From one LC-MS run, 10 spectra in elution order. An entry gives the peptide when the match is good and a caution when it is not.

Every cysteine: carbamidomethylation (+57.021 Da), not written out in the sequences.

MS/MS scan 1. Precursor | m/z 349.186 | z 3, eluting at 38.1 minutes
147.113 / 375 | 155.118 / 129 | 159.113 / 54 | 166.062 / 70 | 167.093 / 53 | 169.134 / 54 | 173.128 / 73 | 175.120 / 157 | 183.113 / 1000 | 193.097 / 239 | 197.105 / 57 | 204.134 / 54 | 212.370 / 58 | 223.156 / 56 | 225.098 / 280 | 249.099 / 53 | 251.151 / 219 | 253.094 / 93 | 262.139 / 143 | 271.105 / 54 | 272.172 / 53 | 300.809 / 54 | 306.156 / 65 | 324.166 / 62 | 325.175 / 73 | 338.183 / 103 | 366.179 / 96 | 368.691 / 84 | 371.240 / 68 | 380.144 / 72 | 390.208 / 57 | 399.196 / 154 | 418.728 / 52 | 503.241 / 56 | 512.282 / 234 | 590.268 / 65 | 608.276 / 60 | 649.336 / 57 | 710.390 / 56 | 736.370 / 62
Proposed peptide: [Gln->pyro-Glu]-QVVSHLHDK
Chance of being right: 99%
PTMs: cyclisation to pyroglutamate on the N-terminus
Monoisotopic mass: 1044.5352 Da
Intensity explained: 71%
Bonds covered: 6 of 8
Measured neutral mass: 1044.536 Da
Peaks accounted for: [(147.113, "y1"), (183.113, "a2"), (193.097, "b2-H2O"), (197.105, "int SH-CO"), (223.156, "int HL-CO"), (225.098, "int SH"), (251.151, "int HL"), (253.094, "int HD"), (262.139, "y2"), (306.156, "int VSH-H2O"), (324.166, "int VSH"), (325.175, "y5++"), (338.183, "int SHL"), (366.179, "int LHD"), (368.691, "y6++"), (399.196, "y3"), (512.282, "y4"), (649.336, "y5"), (736.370, "y6")]

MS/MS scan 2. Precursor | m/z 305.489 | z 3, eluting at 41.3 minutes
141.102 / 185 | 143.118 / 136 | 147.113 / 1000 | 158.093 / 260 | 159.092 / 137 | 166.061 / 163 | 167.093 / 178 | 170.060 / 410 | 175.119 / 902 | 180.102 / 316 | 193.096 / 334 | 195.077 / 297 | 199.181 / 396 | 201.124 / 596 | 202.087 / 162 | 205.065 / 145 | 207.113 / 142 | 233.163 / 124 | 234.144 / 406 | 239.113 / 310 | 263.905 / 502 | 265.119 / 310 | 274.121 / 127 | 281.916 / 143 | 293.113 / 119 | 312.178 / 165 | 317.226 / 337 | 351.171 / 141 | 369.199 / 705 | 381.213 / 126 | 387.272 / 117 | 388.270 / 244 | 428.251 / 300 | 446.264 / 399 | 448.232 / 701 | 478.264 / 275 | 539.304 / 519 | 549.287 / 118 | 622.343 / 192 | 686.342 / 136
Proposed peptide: DLTHMAAR
Chance of being right: 90%
PTMs: none
Monoisotopic mass: 913.4440 Da
Intensity explained: 22%
Bonds covered: 3 of 7
Protein match: Methylthioribose-1-phosphate isomerase (Mri1, Q5HZE4)
Measured neutral mass: 913.445 Da
Peaks accounted for: [(158.093, "y1-NH3"), (175.119, "y1"), (201.124, "a2"), (274.121, "int MAA"), (448.232, "y4"), (686.342, "y6")]

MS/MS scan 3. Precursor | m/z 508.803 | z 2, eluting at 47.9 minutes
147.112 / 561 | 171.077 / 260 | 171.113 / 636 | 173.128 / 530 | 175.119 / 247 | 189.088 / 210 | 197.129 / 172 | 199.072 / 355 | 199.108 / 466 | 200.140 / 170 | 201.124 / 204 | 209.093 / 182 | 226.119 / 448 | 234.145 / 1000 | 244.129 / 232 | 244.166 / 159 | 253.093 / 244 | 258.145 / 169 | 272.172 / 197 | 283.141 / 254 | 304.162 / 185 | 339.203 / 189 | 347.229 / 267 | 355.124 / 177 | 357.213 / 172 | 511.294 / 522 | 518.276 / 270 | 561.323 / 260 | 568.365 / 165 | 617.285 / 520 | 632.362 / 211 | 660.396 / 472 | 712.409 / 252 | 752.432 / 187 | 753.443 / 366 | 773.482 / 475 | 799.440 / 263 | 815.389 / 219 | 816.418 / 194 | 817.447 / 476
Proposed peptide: DKLVLATEK
Chance of being right: 99%
PTMs: none
Monoisotopic mass: 1015.5914 Da
Intensity explained: 24%
Bonds covered: 4 of 8
Protein match: Angiotensinogen (Agt, P01015)
Measured neutral mass: 1015.591 Da
Peaks accounted for: [(147.112, "y1"), (226.119, "b2-H2O"), (244.129, "b2"), (258.145, "y2-H2O"), (339.203, "b3-H2O"), (357.213, "b3"), (561.323, "y5"), (660.396, "y6"), (773.482, "y7")]

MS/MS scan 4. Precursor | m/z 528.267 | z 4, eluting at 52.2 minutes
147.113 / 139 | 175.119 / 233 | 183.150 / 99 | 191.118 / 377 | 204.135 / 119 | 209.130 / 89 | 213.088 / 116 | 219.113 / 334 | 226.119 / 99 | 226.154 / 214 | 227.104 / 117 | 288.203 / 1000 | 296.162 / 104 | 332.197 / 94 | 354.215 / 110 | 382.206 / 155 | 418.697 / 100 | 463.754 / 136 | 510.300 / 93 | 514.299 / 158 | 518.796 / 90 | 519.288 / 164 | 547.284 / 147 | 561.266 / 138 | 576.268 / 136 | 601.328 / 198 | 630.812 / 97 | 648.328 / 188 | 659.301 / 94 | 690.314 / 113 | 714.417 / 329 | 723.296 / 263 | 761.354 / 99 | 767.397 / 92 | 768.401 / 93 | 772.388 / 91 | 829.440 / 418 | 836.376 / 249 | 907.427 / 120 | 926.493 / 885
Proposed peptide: DGPLKPQNPEEEKTGSDLR
Chance of being right: 90%
PTMs: none
Monoisotopic mass: 2109.0338 Da
Intensity explained: 25%
Bonds covered: 5 of 18
Protein match: Zinc transporter SLC39A7 (Slc39a7, Q6MGB4)
Measured neutral mass: 2109.039 Da
Peaks accounted for: [(175.119, "y1"), (288.203, "y2"), (296.162, "b6-NH3++"), (354.215, "int KPQ"), (547.284, "y5"), (630.812, "y11++"), (648.328, "y6"), (659.301, "b12-NH3++")]
Probable co-eluting peptide: KPDLSPELR/2 at m/z 527.80, with b2 226.154, y4 514.299, y5 601.328, y6 714.417, b7 767.397, y7 829.440, y8 926.493

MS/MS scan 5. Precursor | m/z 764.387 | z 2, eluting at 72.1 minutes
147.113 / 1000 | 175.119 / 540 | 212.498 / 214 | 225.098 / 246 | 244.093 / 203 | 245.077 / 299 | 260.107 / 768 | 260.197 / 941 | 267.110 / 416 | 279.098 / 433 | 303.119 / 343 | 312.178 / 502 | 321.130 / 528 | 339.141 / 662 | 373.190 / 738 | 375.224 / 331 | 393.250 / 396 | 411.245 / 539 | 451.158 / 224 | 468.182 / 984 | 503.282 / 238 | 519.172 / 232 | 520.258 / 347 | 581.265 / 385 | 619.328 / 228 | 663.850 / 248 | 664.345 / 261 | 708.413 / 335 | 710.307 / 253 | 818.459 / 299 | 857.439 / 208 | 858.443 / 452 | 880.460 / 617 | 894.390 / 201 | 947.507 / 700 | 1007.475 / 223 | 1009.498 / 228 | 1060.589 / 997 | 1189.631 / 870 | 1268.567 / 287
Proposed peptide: NSHEIETTLQDIK
Chance of being right: 99%
PTMs: none
Monoisotopic mass: 1526.7577 Da
Intensity explained: 57%
Bonds covered: 9 of 12
Protein match: Spectrin alpha chain, erythrocytic 1 (Spta1, D4A678)
Measured neutral mass: 1526.759 Da
Peaks accounted for: [(147.113, "y1"), (225.098, "int SH"), (244.093, "int QD"), (260.197, "y2"), (267.110, "int HE"), (321.130, "b3-H2O"), (339.141, "b3"), (375.224, "y3"), (451.158, "b4-NH3"), (468.182, "b4"), (503.282, "y4"), (581.265, "b5"), (663.850, "y11++"), (710.307, "b6"), (818.459, "y7"), (894.390, "b8-H2O"), (947.507, "y8"), (1007.475, "b9-H2O"), (1060.589, "y9"), (1189.631, "y10"), (1268.567, "b11")]

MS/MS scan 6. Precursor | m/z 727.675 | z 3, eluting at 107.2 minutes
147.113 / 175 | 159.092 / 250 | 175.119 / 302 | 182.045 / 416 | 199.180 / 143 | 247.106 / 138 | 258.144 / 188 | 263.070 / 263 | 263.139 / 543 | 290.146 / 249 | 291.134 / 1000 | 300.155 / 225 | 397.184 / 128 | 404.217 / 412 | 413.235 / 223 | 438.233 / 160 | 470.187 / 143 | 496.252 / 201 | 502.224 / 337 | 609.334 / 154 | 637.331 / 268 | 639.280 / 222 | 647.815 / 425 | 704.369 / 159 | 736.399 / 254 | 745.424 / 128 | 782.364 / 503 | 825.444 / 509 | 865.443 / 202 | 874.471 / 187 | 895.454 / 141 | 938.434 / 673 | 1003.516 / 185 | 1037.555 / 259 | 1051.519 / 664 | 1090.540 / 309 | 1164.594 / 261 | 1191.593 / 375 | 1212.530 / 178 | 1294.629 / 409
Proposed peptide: NPNAVLTCVDDSLSQEYQK
Chance of being right: 90%
PTMs: only the fixed ones
Monoisotopic mass: 2180.0056 Da
Intensity explained: 15%
Bonds covered: 8 of 18
Measured neutral mass: 2180.003 Da
Peaks accounted for: [(147.113, "y1"), (258.144, "y2-NH3"), (397.184, "b4"), (438.233, "y3"), (496.252, "b5"), (609.334, "b6"), (782.364, "y6"), (895.454, "y7"), (1212.530, "y10")]

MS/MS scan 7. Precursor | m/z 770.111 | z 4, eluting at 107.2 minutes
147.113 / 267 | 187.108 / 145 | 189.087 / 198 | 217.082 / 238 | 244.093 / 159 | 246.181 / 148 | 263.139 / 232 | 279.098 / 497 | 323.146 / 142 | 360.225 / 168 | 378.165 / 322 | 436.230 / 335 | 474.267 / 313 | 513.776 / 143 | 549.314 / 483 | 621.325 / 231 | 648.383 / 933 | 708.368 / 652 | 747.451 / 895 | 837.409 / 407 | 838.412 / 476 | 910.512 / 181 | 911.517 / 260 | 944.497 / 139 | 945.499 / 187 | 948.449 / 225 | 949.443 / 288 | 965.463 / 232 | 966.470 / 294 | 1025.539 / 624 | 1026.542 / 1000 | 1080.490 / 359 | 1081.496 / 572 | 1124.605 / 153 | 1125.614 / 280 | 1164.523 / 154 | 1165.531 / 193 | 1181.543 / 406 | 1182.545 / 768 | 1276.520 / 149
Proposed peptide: DTGEIYTTSFALDREEHSSYSLTVEAR
Chance of being right: 60%
Measured neutral mass: 3076.415 Da
Peaks accounted for: [(189.087, "a2"), (217.082, "b2"), (474.267, "y4"), (1025.539, "y9")]
Probable co-eluting peptide: GAHGIIVVYDVTDQESFNNVK/3 at m/z 769.05, with y1 147.113, y2 246.181, b4 323.146, y3 360.225, b5 436.230, b6 549.314, b7 648.383, y6 708.368, b8 747.451, y7 837.409, b9 910.512, y8 965.463, y9 1080.490, b11 1124.605, y10 1181.543

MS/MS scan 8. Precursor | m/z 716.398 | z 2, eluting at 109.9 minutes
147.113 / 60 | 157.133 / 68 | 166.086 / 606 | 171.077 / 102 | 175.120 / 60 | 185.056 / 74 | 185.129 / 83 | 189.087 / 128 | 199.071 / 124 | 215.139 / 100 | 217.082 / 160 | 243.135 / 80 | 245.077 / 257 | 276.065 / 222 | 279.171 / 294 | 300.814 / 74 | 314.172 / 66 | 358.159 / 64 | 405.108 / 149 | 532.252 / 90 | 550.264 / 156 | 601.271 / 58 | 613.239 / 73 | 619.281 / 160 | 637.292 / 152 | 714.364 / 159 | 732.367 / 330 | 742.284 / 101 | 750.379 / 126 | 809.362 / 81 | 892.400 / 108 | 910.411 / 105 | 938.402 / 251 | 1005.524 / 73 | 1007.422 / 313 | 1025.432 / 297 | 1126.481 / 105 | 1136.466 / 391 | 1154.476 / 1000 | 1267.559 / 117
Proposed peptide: IAELEM[Oxidation]QLLLSR
Chance of being right: 90%
PTMs: oxidation on M6
Monoisotopic mass: 1430.7803 Da
Intensity explained: 5%
Bonds covered: 4 of 11
Measured neutral mass: 1430.781 Da
Peaks accounted for: [(157.133, "a2"), (175.120, "y1"), (185.129, "b2"), (314.172, "b3"), (1005.524, "y8")]
Probable co-eluting peptide: ESPVHSICDELF/2 at m/z 716.83, with y1 166.086, b2 217.082, y2 279.171, b5 550.264, b6 637.292, b7 750.379, b8 910.411, b9 1025.432, b10 1154.476, b11 1267.559

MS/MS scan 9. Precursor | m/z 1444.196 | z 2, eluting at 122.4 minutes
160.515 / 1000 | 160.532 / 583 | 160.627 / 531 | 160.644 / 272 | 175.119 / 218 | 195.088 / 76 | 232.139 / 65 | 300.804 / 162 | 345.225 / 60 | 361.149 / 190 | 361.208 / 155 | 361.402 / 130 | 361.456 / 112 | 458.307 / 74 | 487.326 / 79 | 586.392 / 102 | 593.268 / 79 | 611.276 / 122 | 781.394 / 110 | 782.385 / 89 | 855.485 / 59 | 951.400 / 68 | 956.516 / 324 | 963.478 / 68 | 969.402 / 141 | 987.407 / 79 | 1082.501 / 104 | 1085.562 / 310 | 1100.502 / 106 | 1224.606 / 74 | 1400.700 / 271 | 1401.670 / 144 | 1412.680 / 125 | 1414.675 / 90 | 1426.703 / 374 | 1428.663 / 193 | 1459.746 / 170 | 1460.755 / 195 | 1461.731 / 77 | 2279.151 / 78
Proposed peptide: GHDSTLGLSLNEGM[Oxidation]PSESDCVVVQVLK
Chance of being right: 90%
PTMs: oxidation on M14
Monoisotopic mass: 2886.3739 Da
Intensity explained: 17%
Bonds covered: 7 of 26
Protein match: Fatty-acid amide hydrolase 1 (Faah, P97612)
Measured neutral mass: 2886.377 Da
Peaks accounted for: [(195.088, "b2"), (487.326, "y4"), (586.392, "y5"), (593.268, "b6-H2O"), (611.276, "b6"), (781.394, "b8"), (963.478, "b10-H2O"), (1224.606, "b12"), (1428.663, "b14"), (1459.746, "y13"), (1460.755, "y13 M+1")]

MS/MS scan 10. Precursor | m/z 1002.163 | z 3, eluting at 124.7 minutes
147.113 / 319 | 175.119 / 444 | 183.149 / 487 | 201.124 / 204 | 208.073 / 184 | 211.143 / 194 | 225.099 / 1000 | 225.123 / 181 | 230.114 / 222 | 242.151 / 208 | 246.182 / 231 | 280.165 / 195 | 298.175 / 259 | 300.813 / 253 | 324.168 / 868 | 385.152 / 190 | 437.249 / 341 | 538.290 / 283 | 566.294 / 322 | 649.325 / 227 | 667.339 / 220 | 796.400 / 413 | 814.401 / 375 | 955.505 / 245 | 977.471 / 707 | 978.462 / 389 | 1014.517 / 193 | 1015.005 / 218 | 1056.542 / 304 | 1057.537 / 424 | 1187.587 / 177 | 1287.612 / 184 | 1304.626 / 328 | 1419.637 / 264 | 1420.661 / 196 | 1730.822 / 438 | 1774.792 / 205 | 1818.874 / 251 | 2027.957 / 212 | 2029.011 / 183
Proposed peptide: SHVLETFYPISPTIDLQECHVYEVK
Chance of being right: 99%
PTMs: only the fixed ones
Monoisotopic mass: 3003.4688 Da
Intensity explained: 69%
Bonds covered: 14 of 24
Protein match: Large ribosomal subunit protein mL37 (Mrpl37, Q6AXT0)
Measured neutral mass: 3003.467 Da
Peaks accounted for: [(147.113, "y1"), (183.149, "int PI-CO"), (201.124, "int IS"), (211.143, "int PI"), (225.099, "b2"), (242.151, "int LQ"), (246.182, "y2"), (280.165, "int PIS-H2O"), (298.175, "int PIS"), (324.168, "b3"), (437.249, "b4"), (538.290, "y4"), (566.294, "b5"), (649.325, "b6-H2O"), (667.339, "b6"), (796.400, "b7-H2O"), (814.401, "b7"), (977.471, "b8"), (1014.517, "y17++"), (1187.587, "b10"), (1287.612, "y10-NH3"), (1304.626, "y10"), (1419.637, "y11"), (1420.661, "b24-H2O++"), (1730.822, "y14")]

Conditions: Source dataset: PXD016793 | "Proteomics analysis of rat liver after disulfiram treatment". Organism(s): Rattus norvegicus. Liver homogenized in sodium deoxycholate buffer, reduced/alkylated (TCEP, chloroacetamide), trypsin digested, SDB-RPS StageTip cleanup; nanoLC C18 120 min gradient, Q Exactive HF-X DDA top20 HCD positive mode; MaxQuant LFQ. Conditions of this sample: strain: Sprague-Dawley; material: liver; treatment: disulfiram; dose: 100 mg/kg body weight; medium: standard diet; time: 12 weeks. Peptides were produced with trypsin as the protease. MS2 fragmentation method: HCD.